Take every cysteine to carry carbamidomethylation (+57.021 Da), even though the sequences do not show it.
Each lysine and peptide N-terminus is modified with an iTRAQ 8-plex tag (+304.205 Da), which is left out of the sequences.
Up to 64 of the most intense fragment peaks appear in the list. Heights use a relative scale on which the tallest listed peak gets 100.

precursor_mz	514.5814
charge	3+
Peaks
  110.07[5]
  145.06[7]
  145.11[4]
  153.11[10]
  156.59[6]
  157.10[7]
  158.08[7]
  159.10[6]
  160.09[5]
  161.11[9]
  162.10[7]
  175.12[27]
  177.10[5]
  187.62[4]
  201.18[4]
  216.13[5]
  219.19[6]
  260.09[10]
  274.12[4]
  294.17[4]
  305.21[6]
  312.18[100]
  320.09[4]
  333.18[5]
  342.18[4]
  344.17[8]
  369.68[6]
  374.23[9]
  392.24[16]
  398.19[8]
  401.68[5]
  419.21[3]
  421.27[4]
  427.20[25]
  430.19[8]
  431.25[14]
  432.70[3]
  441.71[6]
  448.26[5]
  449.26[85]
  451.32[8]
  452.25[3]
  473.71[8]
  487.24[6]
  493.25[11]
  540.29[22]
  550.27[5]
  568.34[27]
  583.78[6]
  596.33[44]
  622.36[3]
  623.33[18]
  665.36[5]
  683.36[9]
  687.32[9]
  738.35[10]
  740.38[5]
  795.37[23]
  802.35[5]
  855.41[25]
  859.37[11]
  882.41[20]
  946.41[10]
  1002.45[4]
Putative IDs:
1) SGFSGDM[Oxidation]LDHR	confident, 99%
Modified residues: oxidation on M7; Molecular formula: C57[13C]7H100N19[15N]O22S; Cleavages seen: 10 of 10; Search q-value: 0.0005; Protein: Cation/H+ exchanger transmembrane domain-containing protein (PHATRDRAFT_50516, B7GEC5); Location: 735-745
Interpreted peaks: 175.12 (y1 +R) | 312.18 (y2 +H) | 156.59 (y2^2) | 427.20 (y3 +D) | 540.29 (y4 +L) | 687.32 (y5 +M[Oxidation]) | 344.17 (y5^2) | 802.35 (y6 +D) | 401.68 (y6^2) | 859.37 (y7 +G) | 430.19 (y7^2) | 946.41 (y8 +S) | 473.71 (y8^2) | 392.24 (b1 +S) | 449.26 (b2 +G) | 596.33 (b3 +F) | 683.36 (b4 +S) | 740.38 (b5 +G) | 855.41 (b6 +D) | 1002.45 (b7 +M[Oxidation]) | 294.17 (y2-H2O) | 623.33 (y5-CH4SO) | 738.35 (y6-CH4SO) | 369.68 (y6-CH4SO^2) | 795.37 (y7-CH4SO) | 398.19 (y7-CH4SO^2) | 882.41 (y8-CH4SO) | 441.71 (y8-CH4SO^2) | 431.25 (b2-H2O) | 665.36 (b4-H2O) | 421.27 (a2) | 568.34 (a3) | 493.25 (precursor-CH4SO^3) | 145.06 (int. SG) | 260.09 (int. SGD) | 320.09 (int. GDM[Oxidation]) | 110.07 (Imm-H) | 305.21 (tag ion)

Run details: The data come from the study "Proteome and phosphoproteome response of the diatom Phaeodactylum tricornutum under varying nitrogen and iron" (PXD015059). Source species: Phaeodactylum tricornutum. Protein cleavage by trypsin. Instrument of acquisition: LTQ Orbitrap Velos.